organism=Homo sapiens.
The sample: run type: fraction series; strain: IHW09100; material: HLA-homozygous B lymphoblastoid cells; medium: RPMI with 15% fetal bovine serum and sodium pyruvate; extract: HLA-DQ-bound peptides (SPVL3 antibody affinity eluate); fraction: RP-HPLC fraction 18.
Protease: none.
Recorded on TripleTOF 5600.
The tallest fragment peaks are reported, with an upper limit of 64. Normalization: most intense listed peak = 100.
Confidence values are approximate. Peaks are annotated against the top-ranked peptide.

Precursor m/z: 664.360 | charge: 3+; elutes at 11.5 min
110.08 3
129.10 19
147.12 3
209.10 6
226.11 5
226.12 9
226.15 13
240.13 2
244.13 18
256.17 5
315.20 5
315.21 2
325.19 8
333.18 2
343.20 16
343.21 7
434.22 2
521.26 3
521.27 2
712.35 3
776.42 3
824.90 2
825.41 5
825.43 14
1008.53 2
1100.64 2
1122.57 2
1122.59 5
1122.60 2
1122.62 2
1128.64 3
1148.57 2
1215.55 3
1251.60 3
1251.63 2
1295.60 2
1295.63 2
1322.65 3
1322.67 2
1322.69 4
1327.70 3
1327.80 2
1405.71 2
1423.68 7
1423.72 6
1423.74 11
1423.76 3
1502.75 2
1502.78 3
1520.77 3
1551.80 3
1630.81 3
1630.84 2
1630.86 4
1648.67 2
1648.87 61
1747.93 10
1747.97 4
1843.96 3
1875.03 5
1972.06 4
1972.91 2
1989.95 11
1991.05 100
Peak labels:
b2-H2O 226.12
b2 244.13
a3 315.20
b3-H2O 325.19
y3 333.18
b3 343.20
y4 434.22
y5 521.26
y13²⁺ 712.35
y14²⁺ 776.42
y10 1122.59
y11 1251.63
y12 1322.67
y13-H2O 1405.71
y13 1423.72
y14 1551.80
y15-H2O 1630.86
y15 1648.87
y16 1747.93
p 1991.05
Candidate peptides:
#1 DKVPKTAENFRALSTGEK, probability 99%
Modifications: none; Molecular formula: C86H143N25O29; Calculated monoisotopic mass: 1990.0484 Da; Share of listed intensity explained: 58%; Cleavages seen: 10 of 17; Organism: Homo sapiens; Measured neutral mass: 1990.058 Da; Order not fixed by the main ion series: D1-K2, N9-L13, G16-K18